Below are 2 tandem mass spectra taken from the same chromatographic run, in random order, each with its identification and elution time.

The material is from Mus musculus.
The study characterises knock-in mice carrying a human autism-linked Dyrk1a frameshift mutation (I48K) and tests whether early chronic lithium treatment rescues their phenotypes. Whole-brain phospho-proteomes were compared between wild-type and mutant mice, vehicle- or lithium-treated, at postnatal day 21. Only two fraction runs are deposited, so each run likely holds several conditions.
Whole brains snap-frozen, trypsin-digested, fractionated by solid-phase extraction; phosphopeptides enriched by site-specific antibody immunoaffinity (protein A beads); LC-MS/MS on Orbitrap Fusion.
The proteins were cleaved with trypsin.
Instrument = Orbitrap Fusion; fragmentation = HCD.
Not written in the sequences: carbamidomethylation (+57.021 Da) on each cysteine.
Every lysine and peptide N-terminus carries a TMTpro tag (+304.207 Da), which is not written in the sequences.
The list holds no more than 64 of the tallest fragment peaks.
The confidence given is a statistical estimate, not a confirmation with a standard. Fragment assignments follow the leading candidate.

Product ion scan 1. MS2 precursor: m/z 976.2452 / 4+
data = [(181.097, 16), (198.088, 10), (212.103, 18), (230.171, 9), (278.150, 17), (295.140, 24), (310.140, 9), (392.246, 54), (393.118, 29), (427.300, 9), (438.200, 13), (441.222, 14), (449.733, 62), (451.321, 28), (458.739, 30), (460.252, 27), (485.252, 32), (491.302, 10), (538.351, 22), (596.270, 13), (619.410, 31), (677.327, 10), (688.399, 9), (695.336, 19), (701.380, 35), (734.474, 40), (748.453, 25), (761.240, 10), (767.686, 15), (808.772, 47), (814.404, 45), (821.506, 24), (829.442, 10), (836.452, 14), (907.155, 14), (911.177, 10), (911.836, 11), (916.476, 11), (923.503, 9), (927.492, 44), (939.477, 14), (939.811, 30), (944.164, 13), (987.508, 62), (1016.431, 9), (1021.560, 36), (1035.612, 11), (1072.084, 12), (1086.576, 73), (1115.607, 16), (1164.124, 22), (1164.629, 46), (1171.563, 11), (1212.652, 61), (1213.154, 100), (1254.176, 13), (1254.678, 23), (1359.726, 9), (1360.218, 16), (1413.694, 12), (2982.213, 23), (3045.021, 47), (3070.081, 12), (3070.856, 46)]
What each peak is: y19^2+ 13C = 1213.154; b8 = 1086.576; b7 = 987.508; y19^2+ = 1212.652; b1 = 392.246; y19^3+ = 808.772; y18^2+ 13C = 1164.629; y7 = 814.404; y8 = 927.492; y15^2+ = 1021.560; b4 = 701.380; y22^3+ 13C = 939.811; internal-PNT(+79.97) = 393.118; y4 = 460.252; y20-98^2+ 13C = 1254.678; y18^2+ = 1164.124; y22-98^2+ 13C = 1360.218; y17^2+ = 1115.607; y22^3+ = 939.477; internal-PPDQSA = 596.270; internal-PPDQ = 438.200; y20-98^2+ = 1254.176; y12 = 1413.694; y16^2+ = 1072.084; b6 = 916.476; y10 = 1171.563; b5 = 829.442; y13^2+ = 923.503; y22-98^2+ = 1359.726; internal-PPD = 310.140
Leading candidate: SPPDQSAVPNT(+79.97)PPSTPVKLEEDLPQEPTSR, probability 0.99
Eluted at 100.9 min

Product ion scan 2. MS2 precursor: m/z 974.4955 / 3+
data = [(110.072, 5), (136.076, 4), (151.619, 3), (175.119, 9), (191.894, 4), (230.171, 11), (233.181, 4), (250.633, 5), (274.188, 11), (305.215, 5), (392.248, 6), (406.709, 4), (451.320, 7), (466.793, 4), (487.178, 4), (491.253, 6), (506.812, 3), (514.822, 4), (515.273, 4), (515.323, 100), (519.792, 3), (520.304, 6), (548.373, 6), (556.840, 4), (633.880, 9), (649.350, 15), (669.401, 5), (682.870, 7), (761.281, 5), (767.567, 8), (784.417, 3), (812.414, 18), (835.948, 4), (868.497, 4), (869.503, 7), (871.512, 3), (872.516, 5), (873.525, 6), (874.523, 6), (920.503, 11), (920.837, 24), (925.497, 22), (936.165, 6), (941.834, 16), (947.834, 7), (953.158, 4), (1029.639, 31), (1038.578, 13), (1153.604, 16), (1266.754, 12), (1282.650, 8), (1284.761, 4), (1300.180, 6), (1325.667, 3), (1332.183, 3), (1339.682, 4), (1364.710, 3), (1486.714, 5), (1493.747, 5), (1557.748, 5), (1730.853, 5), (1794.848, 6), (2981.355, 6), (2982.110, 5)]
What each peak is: y6^2+ = 515.323; y6 = 1029.639; b5 = 925.497; b4 = 812.414; prec-98^3+ = 941.834; b7 = 1153.604; b3 = 649.350; b6 = 1038.578; y9-98 = 1266.754; y2 = 274.188; y1 = 175.119; y9-98^2+ = 633.880; b8 = 1282.650; y9^2+ = 682.870; b14-98 = 1794.848; b2 = 520.304; b1 = 392.248; b10 = 1486.714; b11 = 1557.748; y10-98^2+ = 669.401; intact tag = 305.215; b11-64 = 1493.747; y7-98^2+ = 556.840; b9 = 1339.682; y13-98^2+ = 835.948; prec-64^3+ = 953.158; imm. Y = 136.076; y5^2+ = 466.793; y9 = 1364.710; a4 = 784.417; y6-17^2+ = 506.812
Leading candidate: SQEYLLDEGM(+15.99)APGT(+79.97)PPKEVR, probability 0.99
Eluted at 78.9 min